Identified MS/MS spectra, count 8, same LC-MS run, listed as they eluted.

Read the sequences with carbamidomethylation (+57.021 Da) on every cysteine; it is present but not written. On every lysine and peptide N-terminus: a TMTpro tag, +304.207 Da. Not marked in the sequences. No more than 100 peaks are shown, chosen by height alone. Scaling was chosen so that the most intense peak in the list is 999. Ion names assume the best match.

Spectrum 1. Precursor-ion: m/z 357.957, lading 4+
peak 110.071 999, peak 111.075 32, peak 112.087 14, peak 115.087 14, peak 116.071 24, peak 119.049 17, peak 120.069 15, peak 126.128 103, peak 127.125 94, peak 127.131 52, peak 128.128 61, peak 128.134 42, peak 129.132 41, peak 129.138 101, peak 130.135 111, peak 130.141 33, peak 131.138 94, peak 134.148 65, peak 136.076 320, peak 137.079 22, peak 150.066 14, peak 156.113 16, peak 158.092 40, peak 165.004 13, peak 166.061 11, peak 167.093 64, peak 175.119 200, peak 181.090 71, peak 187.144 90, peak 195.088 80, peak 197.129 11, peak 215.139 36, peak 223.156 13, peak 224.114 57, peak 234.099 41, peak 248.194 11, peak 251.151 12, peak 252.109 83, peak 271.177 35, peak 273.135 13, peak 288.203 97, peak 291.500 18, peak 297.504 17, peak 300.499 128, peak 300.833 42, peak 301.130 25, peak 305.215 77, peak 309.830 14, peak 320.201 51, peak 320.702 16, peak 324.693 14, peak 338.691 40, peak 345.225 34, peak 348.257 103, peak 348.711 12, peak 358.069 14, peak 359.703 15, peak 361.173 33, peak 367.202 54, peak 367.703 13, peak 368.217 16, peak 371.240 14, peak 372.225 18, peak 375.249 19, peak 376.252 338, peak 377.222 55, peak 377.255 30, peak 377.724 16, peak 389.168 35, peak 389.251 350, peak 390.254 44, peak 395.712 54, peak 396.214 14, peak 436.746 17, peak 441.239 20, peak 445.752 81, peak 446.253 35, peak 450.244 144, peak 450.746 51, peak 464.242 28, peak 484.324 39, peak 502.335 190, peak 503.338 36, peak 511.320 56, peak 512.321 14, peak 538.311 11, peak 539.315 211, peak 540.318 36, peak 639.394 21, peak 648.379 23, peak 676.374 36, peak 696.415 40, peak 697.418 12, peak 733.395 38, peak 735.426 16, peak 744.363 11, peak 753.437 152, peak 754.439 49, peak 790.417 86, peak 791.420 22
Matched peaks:
175.119 → y1 +R
288.203 → y2 +I
389.251 → y3 +T
502.335 → y4 +L
639.394 → y5 +H
320.201 → y5²⁺
696.415 → y6 +G
348.711 → y6²⁺
753.437 → y7 +G
377.222 → y7²⁺
445.752 → y8²⁺ +H
297.504 → y8³⁺
376.252 → b1 +A
539.315 → b2 +Y
676.374 → b3 +H
338.691 → b3²⁺
733.395 → b4 +G
367.202 → b4²⁺
790.417 → b5 +G
395.712 → b5²⁺
464.242 → b6²⁺ +H
309.830 → b6³⁺
158.092 → y1-NH3
271.177 → y2-NH3
371.240 → y3-H2O
372.225 → y3-NH3
484.324 → y4-H2O
735.426 → y7-H2O
368.217 → y7-H2O²⁺
436.746 → y8-H2O²⁺
348.257 → a1
511.320 → a2
648.379 → a3
167.093 → int. HG-CO
187.144 → int. LT-CO
195.088 → int. HG
197.129 → int. LT-H2O
215.139 → int. LT
223.156 → int. HL-CO
251.151 → int. HL
252.109 → int. HGG
273.135 → int. YH-CO
301.130 → int. YH
389.168 → int. HGGH
110.071 → H immonium
112.087 → R-NH3 immonium
136.076 → Y immonium
305.215 → whole tag
126.128 → tag reporter
127.125 → tag reporter
127.131 → tag reporter
128.128 → tag reporter
128.134 → tag reporter
129.132 → tag reporter
129.138 → tag reporter
130.135 → tag reporter
130.141 → tag reporter
131.138 → tag reporter
134.148 → tag reporter
111.075 → H immonium M+1
137.079 → Y immonium M+1
320.702 → y5²⁺ M+1
367.703 → b4²⁺ M+1
377.255 → b1 M+1
377.724 → y7²⁺ M+1
390.254 → y3 M+1
396.214 → b5²⁺ M+1
446.253 → y8²⁺ M+1
503.338 → y4 M+1
512.321 → a2 M+1
540.318 → b2 M+1
697.418 → y6 M+1
754.439 → y7 M+1
791.420 → b5 M+1
Potential peptides:
- AYHGGHLTIR, high
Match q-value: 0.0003
Precursor neutral mass: 1427.799 Da
Order not fixed by the main ion series: none

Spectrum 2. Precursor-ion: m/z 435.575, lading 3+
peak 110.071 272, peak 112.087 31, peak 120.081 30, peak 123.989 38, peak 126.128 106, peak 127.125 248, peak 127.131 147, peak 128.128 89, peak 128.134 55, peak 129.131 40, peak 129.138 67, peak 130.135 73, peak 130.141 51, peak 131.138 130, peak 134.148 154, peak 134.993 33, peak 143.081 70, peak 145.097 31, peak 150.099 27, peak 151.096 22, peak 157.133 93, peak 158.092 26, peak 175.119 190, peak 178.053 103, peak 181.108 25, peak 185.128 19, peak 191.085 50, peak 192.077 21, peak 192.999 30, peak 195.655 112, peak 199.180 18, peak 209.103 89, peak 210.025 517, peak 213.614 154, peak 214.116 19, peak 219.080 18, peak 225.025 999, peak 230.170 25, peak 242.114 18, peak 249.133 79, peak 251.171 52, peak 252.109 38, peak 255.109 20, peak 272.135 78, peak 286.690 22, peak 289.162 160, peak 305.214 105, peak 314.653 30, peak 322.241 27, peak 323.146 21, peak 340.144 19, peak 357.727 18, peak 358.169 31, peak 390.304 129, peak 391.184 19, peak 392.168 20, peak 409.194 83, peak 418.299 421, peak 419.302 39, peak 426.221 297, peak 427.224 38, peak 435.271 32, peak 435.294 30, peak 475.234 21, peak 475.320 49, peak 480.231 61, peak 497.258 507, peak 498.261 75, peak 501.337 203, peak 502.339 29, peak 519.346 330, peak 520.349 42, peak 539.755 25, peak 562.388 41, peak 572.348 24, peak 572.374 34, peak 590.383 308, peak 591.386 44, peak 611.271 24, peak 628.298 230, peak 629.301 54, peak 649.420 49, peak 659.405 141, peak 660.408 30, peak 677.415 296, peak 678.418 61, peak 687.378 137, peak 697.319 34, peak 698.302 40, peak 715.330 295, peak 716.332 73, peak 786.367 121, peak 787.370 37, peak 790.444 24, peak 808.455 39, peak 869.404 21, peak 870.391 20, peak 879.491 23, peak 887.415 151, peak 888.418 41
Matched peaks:
175.119 → y1 +R
289.162 → y2 +N
426.221 → y3 +H
213.614 → y3²⁺
497.258 → y4 +A
249.133 → y4²⁺
628.298 → y5 +M
314.653 → y5²⁺
715.330 → y6 +S
358.169 → y6²⁺
786.367 → y7 +A
887.415 → y8 +T
418.299 → b1 +I
519.346 → b2 +T
590.383 → b3 +A
677.415 → b4 +S
808.455 → b5 +M
879.491 → b6 +A
158.092 → y1-NH3
272.135 → y2-NH3
409.194 → y3-NH3
480.231 → y4-NH3
611.271 → y5-NH3
697.319 → y6-H2O
698.302 → y6-NH3
869.404 → y8-H2O
870.391 → y8-NH3
501.337 → b2-H2O
572.374 → b3-H2O
659.405 → b4-H2O
790.444 → b5-H2O
390.304 → a1
562.388 → a3
649.420 → a4
181.108 → int. AH-CO
191.085 → int. SM-CO
209.103 → int. AH
219.080 → int. SM
252.109 → int. HN
323.146 → int. AHN
340.144 → int. MAH
110.071 → H immonium
112.087 → R-NH3 immonium
305.214 → whole tag
126.128 → tag reporter
127.125 → tag reporter
127.131 → tag reporter
128.128 → tag reporter
128.134 → tag reporter
129.131 → tag reporter
129.138 → tag reporter
130.135 → tag reporter
130.141 → tag reporter
131.138 → tag reporter
134.148 → tag reporter
214.116 → y3²⁺ M+1
419.302 → b1 M+1
427.224 → y3 M+1
498.261 → y4 M+1
502.339 → b2-H2O M+1
520.349 → b2 M+1
591.386 → b3 M+1
629.301 → y5 M+1
660.408 → b4-H2O M+1
678.418 → b4 M+1
716.332 → y6 M+1
787.370 → y7 M+1
888.418 → y8 M+1
Potential peptides:
- ITASMAHNR, high
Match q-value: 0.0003
Precursor neutral mass: 1303.703 Da
Order not fixed by the main ion series: none

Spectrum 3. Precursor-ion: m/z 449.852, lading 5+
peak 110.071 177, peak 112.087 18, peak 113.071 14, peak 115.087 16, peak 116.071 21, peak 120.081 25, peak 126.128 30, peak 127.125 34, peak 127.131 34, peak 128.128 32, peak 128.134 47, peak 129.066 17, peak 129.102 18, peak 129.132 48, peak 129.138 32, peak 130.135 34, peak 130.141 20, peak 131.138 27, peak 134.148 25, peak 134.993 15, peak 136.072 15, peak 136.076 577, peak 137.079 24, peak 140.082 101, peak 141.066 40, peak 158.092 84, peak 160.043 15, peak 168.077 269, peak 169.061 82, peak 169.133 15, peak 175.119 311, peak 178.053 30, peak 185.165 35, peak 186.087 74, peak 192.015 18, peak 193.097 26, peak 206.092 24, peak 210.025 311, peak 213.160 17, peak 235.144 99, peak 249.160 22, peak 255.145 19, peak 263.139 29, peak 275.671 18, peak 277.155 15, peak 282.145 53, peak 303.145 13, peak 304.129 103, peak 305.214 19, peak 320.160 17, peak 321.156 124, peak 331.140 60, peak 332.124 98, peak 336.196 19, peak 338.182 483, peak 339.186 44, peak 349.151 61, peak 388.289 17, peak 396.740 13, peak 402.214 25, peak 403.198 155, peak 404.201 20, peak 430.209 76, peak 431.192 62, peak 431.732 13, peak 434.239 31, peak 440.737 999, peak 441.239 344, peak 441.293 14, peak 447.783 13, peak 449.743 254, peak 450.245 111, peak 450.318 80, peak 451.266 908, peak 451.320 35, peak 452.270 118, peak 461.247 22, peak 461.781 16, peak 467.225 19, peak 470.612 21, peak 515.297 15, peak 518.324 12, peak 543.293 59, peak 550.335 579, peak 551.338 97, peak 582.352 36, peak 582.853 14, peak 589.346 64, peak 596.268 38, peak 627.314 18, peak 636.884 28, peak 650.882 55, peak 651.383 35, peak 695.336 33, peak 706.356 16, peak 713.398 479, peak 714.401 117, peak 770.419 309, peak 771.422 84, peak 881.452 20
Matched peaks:
175.119 → y1 +R
467.225 → y3 +YE
596.268 → y4 +E
695.336 → y5 +V
461.781 → b5²⁺
518.324 → b6²⁺ +I
582.352 → b7²⁺ +Q
650.882 → b8²⁺ +H
158.092 → y1-NH3
110.071 → H immonium
112.087 → R-NH3 immonium
136.076 → Y immonium
305.214 → whole tag
126.128 → tag reporter
127.125 → tag reporter
127.131 → tag reporter
128.128 → tag reporter
128.134 → tag reporter
129.132 → tag reporter
129.138 → tag reporter
130.135 → tag reporter
130.141 → tag reporter
131.138 → tag reporter
134.148 → tag reporter
137.079 → Y immonium M+1
582.853 → b7²⁺ M+1
651.383 → b8²⁺ M+1
Potential peptides:
- NIRPHIQHHLVEYER, high
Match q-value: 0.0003
Precursor neutral mass: 2244.224 Da
Order not fixed by the main ion series: N1-H5, H9-L10, Y13-E14

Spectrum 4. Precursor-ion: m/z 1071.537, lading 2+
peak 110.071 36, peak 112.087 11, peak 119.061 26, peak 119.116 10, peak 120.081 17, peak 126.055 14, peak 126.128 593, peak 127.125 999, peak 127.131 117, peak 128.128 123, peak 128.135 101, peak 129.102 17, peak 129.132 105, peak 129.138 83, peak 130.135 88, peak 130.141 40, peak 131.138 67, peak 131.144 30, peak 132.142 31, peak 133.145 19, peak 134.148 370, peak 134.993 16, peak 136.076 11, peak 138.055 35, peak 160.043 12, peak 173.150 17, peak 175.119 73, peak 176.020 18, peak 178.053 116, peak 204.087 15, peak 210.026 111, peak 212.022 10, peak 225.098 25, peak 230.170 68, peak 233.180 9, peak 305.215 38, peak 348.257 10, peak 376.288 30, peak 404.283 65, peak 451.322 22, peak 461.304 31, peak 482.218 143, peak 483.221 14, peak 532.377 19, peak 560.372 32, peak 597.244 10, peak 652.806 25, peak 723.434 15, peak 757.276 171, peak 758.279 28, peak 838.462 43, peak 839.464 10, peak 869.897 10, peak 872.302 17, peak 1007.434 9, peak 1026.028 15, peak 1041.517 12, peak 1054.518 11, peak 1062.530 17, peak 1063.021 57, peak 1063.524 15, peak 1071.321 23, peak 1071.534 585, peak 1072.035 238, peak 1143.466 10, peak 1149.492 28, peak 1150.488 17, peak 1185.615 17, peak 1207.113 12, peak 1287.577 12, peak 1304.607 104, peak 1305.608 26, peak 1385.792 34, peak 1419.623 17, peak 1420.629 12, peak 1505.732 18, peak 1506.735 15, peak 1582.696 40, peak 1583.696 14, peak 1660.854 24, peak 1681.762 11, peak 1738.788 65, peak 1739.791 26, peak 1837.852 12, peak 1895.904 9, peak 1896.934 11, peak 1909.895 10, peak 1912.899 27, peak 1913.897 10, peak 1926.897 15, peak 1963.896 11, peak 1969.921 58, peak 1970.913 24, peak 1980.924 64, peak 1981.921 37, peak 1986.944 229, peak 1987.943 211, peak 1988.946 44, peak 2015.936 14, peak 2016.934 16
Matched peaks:
175.119 → y1 +R
482.218 → y3 +CF
597.244 → y4 +D
757.276 → y5 +C
872.302 → y6 +D
1304.607 → y7 +K
652.806 → y7²⁺
1419.623 → y8 +D
1582.696 → y9 +Y
1681.762 → y10 +V
1738.788 → y11 +G
869.897 → y11²⁺
404.283 → b1 +V
461.304 → b2 +G
560.372 → b3 +V
723.434 → b4 +Y
838.462 → b5 +D
1385.792 → b7 +KD
1660.854 → b9 +CD
1287.577 → y7-NH3
376.288 → a1
532.377 → a3
1062.530 → precursor-H2O²⁺
1063.021 → precursor-NH3²⁺
1071.534 → precursor²⁺
112.087 → R-NH3 immonium
120.081 → F immonium
136.076 → Y immonium
305.215 → whole tag
126.128 → tag reporter
127.125 → tag reporter
127.131 → tag reporter
128.128 → tag reporter
128.135 → tag reporter
129.132 → tag reporter
129.138 → tag reporter
130.135 → tag reporter
130.141 → tag reporter
131.138 → tag reporter
131.144 → tag reporter
132.142 → tag reporter
133.145 → tag reporter
134.148 → tag reporter
483.221 → y3 M+1
758.279 → y5 M+1
839.464 → b5 M+1
1063.524 → precursor-NH3²⁺ M+1
1072.035 → precursor²⁺ M+1
1305.608 → y7 M+1
1420.629 → y8 M+1
1583.696 → y9 M+1
1739.791 → y11 M+1
Potential peptides:
- VGVYDKDCDCFR, high
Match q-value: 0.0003
Precursor neutral mass: 2141.059 Da
Order not fixed by the main ion series: C10-F11

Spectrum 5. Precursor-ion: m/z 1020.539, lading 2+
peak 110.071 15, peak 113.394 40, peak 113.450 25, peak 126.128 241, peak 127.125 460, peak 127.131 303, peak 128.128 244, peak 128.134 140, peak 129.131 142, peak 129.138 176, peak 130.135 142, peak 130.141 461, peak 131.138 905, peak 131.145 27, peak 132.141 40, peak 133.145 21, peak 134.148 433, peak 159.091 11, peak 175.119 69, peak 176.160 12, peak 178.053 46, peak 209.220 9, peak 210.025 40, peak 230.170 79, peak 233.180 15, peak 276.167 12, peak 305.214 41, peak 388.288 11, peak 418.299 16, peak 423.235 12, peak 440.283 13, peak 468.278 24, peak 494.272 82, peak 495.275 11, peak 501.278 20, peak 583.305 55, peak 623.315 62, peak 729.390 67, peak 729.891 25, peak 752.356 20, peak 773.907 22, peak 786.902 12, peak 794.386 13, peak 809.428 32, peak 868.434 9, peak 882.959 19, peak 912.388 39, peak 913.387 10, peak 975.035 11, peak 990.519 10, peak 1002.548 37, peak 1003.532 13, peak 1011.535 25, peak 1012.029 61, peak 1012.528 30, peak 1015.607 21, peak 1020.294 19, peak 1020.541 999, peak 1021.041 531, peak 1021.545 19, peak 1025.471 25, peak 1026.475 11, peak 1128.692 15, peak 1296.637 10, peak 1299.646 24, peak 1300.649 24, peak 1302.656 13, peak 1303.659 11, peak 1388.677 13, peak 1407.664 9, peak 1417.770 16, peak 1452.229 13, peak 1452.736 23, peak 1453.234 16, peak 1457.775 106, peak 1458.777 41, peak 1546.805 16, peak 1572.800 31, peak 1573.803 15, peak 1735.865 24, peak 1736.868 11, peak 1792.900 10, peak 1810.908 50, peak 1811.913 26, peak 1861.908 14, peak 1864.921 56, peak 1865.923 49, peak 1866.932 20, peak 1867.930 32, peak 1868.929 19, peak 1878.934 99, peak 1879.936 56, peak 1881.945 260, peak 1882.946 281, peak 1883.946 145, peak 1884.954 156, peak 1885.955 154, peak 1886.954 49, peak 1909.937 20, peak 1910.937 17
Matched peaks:
175.119 → y1 +R
276.167 → y2 +T
423.235 → y3 +F
494.272 → y4 +A
623.315 → y5 +E
752.356 → y6 +E
912.388 → y7 +C
1025.471 → y8 +I
1457.775 → y9 +K
729.390 → y9²⁺
1572.800 → y10 +D
786.902 → y10²⁺
468.278 → b1 +Y
583.305 → b2 +D
1015.607 → b3 +K
1128.692 → b4 +I
1417.770 → b6 +CE
1546.805 → b7 +E
773.907 → b7²⁺
809.428 → b8²⁺ +A
882.959 → b9²⁺ +F
440.283 → a1
1011.535 → precursor-H2O²⁺
1012.029 → precursor-NH3²⁺
1020.541 → precursor²⁺
305.214 → whole tag
126.128 → tag reporter
127.125 → tag reporter
127.131 → tag reporter
128.128 → tag reporter
128.134 → tag reporter
129.131 → tag reporter
129.138 → tag reporter
130.135 → tag reporter
130.141 → tag reporter
131.138 → tag reporter
131.145 → tag reporter
132.141 → tag reporter
133.145 → tag reporter
134.148 → tag reporter
495.275 → y4 M+1
729.891 → y9²⁺ M+1
913.387 → y7 M+1
1012.528 → precursor-NH3²⁺ M+1
1021.041 → precursor²⁺ M+1
1021.545 → precursor²⁺ M+2
1026.475 → y8 M+1
1458.777 → y9 M+1
1573.803 → y10 M+1
Potential peptides:
- YDKICEEAFTR, high
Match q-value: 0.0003
Precursor neutral mass: 2039.063 Da
Order not fixed by the main ion series: none

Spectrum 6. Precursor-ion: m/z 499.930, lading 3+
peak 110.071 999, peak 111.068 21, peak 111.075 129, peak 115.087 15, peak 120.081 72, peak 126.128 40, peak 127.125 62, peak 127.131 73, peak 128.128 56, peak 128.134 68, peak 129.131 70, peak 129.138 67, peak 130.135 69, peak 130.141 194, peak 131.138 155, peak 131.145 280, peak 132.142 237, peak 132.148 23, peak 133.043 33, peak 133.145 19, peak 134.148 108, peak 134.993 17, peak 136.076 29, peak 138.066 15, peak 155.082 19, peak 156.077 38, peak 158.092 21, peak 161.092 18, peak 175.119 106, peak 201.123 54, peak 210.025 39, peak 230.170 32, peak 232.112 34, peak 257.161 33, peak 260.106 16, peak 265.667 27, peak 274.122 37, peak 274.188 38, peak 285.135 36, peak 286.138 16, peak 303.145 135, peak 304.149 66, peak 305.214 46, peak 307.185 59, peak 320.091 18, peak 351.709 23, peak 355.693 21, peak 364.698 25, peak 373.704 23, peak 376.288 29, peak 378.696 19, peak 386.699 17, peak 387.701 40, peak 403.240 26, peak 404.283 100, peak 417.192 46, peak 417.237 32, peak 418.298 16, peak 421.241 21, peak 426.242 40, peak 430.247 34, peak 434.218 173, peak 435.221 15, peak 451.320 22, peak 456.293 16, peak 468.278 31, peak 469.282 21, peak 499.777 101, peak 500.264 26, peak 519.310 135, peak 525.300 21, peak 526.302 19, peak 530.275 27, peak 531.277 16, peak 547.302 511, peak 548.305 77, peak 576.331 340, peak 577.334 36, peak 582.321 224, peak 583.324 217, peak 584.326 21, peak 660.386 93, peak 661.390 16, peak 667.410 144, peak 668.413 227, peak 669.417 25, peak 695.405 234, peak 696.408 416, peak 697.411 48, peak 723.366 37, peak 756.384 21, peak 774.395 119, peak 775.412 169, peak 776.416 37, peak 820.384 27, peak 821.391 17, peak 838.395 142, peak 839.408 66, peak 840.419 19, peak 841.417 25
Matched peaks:
175.119 → y1 +R
274.188 → y2 +V
434.218 → y3 +C
547.302 → y4 +L
660.386 → y5 +I
775.412 → y6 +D
404.283 → b1 +V
519.310 → b2 +D
576.331 → b3 +G
723.366 → b4 +M(ox)
838.395 → b5 +D
158.092 → y1-NH3
257.161 → y2-NH3
417.192 → y3-NH3
530.275 → y4-NH3
774.395 → b5-CH4SO
820.384 → b5-H2O
376.288 → a1
320.091 → int. DGM(ox)
133.043 → C(cam) immonium
305.214 → whole tag
126.128 → tag reporter
127.125 → tag reporter
127.131 → tag reporter
128.128 → tag reporter
128.134 → tag reporter
129.131 → tag reporter
129.138 → tag reporter
130.135 → tag reporter
130.141 → tag reporter
131.138 → tag reporter
131.145 → tag reporter
132.142 → tag reporter
132.148 → tag reporter
133.145 → tag reporter
134.148 → tag reporter
435.221 → y3 M+1
531.277 → y4-NH3 M+1
548.305 → y4 M+1
577.334 → b3 M+1
661.390 → y5 M+1
776.416 → y6 M+1
821.391 → b5-H2O M+1
Potential peptides:
- VDGM(ox)DILCVR, high
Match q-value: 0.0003
Precursor neutral mass: 1496.768 Da
Order not fixed by the main ion series: none

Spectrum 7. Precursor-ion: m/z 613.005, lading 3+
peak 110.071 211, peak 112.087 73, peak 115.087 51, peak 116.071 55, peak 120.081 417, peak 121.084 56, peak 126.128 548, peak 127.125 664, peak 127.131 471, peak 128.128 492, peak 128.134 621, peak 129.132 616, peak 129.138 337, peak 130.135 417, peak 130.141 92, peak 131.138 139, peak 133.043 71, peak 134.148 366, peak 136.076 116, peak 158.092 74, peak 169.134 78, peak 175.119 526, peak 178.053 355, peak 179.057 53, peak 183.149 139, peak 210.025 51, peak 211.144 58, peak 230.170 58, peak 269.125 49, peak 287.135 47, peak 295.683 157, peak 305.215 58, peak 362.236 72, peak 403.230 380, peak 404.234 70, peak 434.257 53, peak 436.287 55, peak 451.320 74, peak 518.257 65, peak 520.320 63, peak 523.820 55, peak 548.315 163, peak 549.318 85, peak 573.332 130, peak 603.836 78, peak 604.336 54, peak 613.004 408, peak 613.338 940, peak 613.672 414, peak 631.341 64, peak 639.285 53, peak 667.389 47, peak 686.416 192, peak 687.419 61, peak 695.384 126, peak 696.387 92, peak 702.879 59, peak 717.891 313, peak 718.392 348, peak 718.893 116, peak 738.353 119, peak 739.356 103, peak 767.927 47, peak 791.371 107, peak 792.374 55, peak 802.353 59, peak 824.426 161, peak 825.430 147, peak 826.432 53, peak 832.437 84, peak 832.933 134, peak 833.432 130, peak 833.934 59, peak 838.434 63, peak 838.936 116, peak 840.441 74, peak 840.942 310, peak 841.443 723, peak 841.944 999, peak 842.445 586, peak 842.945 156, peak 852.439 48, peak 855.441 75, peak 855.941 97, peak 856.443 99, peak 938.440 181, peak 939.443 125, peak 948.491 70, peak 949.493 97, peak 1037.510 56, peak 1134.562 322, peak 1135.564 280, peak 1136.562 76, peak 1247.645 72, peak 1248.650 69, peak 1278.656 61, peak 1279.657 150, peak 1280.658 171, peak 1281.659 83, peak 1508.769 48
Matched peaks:
175.119 → y1 +R
403.230 → y3 +VE
518.257 → y4 +D
631.341 → y5 +I
791.371 → y6 +C
938.440 → y7 +F
1037.510 → y8 +V
1134.562 → y9 +P
1247.645 → y10 +I
434.257 → b1 +E
295.683 → b2²⁺ +R
523.820 → b6²⁺
603.836 → b7²⁺ +C
717.891 → b9²⁺ +ID
158.092 → y1-NH3
287.135 → y2-NH3
573.332 → b2-NH3
686.416 → b3-NH3
613.004 → precursor³⁺
112.087 → R-NH3 immonium
120.081 → F immonium
133.043 → C(cam) immonium
305.215 → whole tag
126.128 → tag reporter
127.125 → tag reporter
127.131 → tag reporter
128.128 → tag reporter
128.134 → tag reporter
129.132 → tag reporter
129.138 → tag reporter
130.135 → tag reporter
130.141 → tag reporter
131.138 → tag reporter
134.148 → tag reporter
121.084 → F immonium M+1
404.234 → y3 M+1
604.336 → b7²⁺ M+1
687.419 → b3-NH3 M+1
718.392 → b9²⁺ M+1
718.893 → b9²⁺ M+2
792.374 → y6 M+1
939.443 → y7 M+1
1135.564 → y9 M+1
1136.562 → y9 M+2
1248.650 → y10 M+1
Potential peptides:
- ERIPVFCIDVER, high
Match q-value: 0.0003
Precursor neutral mass: 1835.993 Da
Order not fixed by the main ion series: V10-E11

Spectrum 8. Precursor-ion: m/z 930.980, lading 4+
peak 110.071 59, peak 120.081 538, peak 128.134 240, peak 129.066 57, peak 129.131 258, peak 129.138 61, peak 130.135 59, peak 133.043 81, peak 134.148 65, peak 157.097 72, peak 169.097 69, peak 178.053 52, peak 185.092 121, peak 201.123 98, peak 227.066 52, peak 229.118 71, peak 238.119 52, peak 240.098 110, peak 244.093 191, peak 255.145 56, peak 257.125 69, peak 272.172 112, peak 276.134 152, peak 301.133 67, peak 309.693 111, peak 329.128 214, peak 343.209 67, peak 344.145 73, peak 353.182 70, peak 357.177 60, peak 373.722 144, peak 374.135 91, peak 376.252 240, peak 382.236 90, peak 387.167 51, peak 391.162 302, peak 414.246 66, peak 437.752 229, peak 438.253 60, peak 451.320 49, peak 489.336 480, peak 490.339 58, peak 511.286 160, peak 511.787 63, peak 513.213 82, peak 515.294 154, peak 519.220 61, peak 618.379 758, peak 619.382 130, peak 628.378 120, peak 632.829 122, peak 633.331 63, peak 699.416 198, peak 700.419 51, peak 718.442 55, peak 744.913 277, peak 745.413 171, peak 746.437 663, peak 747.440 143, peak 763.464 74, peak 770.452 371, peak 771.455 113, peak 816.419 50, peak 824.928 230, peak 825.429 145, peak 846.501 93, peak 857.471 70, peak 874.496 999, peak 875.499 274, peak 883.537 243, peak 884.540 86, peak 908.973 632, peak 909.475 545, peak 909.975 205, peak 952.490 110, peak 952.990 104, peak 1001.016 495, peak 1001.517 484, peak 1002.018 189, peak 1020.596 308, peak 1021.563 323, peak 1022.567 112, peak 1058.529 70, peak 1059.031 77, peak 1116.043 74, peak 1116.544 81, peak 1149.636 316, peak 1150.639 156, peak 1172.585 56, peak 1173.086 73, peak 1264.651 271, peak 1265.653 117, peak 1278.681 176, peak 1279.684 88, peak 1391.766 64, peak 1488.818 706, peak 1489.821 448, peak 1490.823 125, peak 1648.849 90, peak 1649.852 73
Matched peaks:
272.172 → y2 +PR
343.209 → y3 +A
414.246 → y4 +A
515.294 → y5 +T
628.378 → y6 +L
699.416 → y7 +A
770.452 → y8 +A
883.537 → y9 +L
1020.596 → y10 +H
1278.681 → y12 +EE
1391.766 → y13 +L
1488.818 → y14 +P
744.913 → y14²⁺
1648.849 → y15 +C
824.928 → y15²⁺
908.973 → y17²⁺ +PA
952.490 → y18²⁺ +S
1001.016 → y19²⁺ +P
1058.529 → y20²⁺ +D
1116.043 → y21²⁺ +D
1172.585 → y22²⁺ +L
376.252 → b1 +A
489.336 → b2 +L
618.379 → b3 +E
746.437 → b4 +Q
874.496 → b5 +Q
1021.563 → b6 +F
1264.651 → b8 +QD
255.145 → y2-NH3
816.419 → y15-NH3²⁺
857.471 → b5-NH3
718.442 → a4
846.501 → a5
157.097 → int. PS-CO
169.097 → int. PA
185.092 → int. PS
201.123 → int. DI-CO
229.118 → int. DI
244.093 → int. QD
257.125 → int. QQ
276.134 → int. QF
329.128 → int. PAC
344.145 → int. LDD
353.182 → int. PSPA
357.177 → int. QDI
391.162 → int. FQD
513.213 → int. PSPAC
519.220 → int. QFQD
110.071 → H immonium
120.081 → F immonium
133.043 → C(cam) immonium
128.134 → tag reporter
129.131 → tag reporter
129.138 → tag reporter
130.135 → tag reporter
134.148 → tag reporter
490.339 → b2 M+1
619.382 → b3 M+1
700.419 → y7 M+1
745.413 → y14²⁺ M+1
747.440 → b4 M+1
771.455 → y8 M+1
825.429 → y15²⁺ M+1
875.499 → b5 M+1
884.540 → y9 M+1
909.475 → y17²⁺ M+1
909.975 → y17²⁺ M+2
952.990 → y18²⁺ M+1
1001.517 → y19²⁺ M+1
1002.018 → y19²⁺ M+2
1022.567 → b6 M+1
1059.031 → y20²⁺ M+1
1116.544 → y21²⁺ M+1
1173.086 → y22²⁺ M+1
1265.653 → b8 M+1
1279.684 → y12 M+1
1489.821 → y14 M+1
1490.823 → y14 M+2
1649.852 → y15 M+1
Potential peptides:
- ALEQQFQDILDDPSPACPLEEHLAALTAAPR, high
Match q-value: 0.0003
Precursor neutral mass: 3719.891 Da
Order not fixed by the main ion series: Q7-D8, P15-A16, P30-R31

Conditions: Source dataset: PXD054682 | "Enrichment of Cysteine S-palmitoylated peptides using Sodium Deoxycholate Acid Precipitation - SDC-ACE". The study's record names Acyrthosiphon pisum and Mus musculus. The study introduces SDC-ACE, an enrichment method for S-palmitoylated peptides based on their co-precipitation with sodium deoxycholate under acidic conditions. It is applied to mouse brain, to six mouse tissues compared by TMTpro labelling, and to brains of diabetic db/db mice versus wild type. The sample: material: tissue membrane protein fraction (pooled TMT mix of six tissues); tmt channels: kidney, heart, brain, liver, brown adipose tissue, white adipose tissue (2 replicates each), tissue mixture; extract: SDC-ACE enriched de-palmitoylated peptides; method: TMTpro labelling, high pH RP fractionation, Orbitrap Exploris 480, HCD; fraction: high pH fraction 05. Cleavage enzyme: trypsin. Frag. method: HCD.